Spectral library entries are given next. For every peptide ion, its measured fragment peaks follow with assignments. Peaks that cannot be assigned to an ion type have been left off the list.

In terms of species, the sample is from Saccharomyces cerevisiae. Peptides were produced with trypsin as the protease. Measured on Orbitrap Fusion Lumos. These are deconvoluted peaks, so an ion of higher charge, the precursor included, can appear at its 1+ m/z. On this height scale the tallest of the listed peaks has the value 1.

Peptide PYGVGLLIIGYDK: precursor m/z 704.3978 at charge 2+
233.129|0.60 <a2>;
261.124|0.24 <b2>;
262.140|0.08 <y2>;
318.145|0.33 <b3>;
389.219|0.24 <a4>;
397.281|0.05 <int GLLI>;
417.213|0.15 <b4>;
482.225|0.22 <y4>;
559.325|0.05 <a6>;
587.318|0.09 <b6>;
595.310|0.25 <y5>;
700.402|0.08 <b7>;
708.395|0.18 <y6>;
813.486|0.07 <b8>;
821.479|0.22 <y7>;
934.566|0.08 <y8>;
991.584|0.81 <y9>;
1090.652|0.13 <y10>;
1147.674|1.00 <y11>;
1310.737|0.50 <y12>
Posterior probability: 99%

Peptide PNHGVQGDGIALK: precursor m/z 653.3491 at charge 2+
195.077|0.09 <b2-NH3>;
195.088|0.09 <int HG>;
212.103|0.18 <b2>;
242.186|0.07 <y2-H2O>;
252.109|0.10 <int NH>;
260.197|0.30 <y2>;
331.234|0.33 <y3>;
349.162|0.22 <b3>;
389.157|0.11 <b4-NH3>;
422.214|0.06 <int HGVQ>;
431.694|0.12 <b9++>;
488.231|0.09 <b10++>;
501.340|0.18 <y5>;
505.252|0.14 <b5>;
604.823|0.13 <y12++>;
633.314|0.13 <b6>;
644.344|0.10 <p-H2O++>;
644.838|0.16 <p-NH3++>;
673.389|0.21 <y7>;
784.423|0.13 <y8-NH3>;
788.331|0.09 <b8-NH3>;
801.447|0.20 <y8>;
805.357|0.11 <b8>;
845.353|0.11 <b9-NH3>;
862.382|0.38 <b9>;
900.512|0.13 <y9>;
947.464|0.09 <a10>;
957.538|0.82 <y10>;
958.445|0.15 <b10-NH3>;
975.463|0.23 <b10>;
1029.479|0.11 <b11-NH3>;
1046.502|0.35 <b11>;
1094.597|1.00 <y11>;
1305.694|0.51 <p>
Posterior probability: 99%

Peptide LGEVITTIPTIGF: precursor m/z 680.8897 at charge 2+
223.108|0.45 <y2>;
272.161|0.10 <a3>;
286.141|0.24 <int GEV>;
294.182|0.24 <int TIP-H2O>;
300.156|0.22 <b3>;
312.192|0.15 <int TIP>;
336.191|0.16 <y3>;
371.232|0.10 <a4>;
399.225|0.16 <b4>;
437.244|0.11 <y4>;
512.308|0.13 <b5>;
534.294|1.00 <y5>;
595.349|0.16 <b6-H2O>;
647.378|0.09 <y6>;
696.394|0.24 <b7-H2O>;
714.408|0.13 <b7>;
809.479|0.29 <b8-H2O>;
827.487|0.11 <b8>
Posterior probability: 99%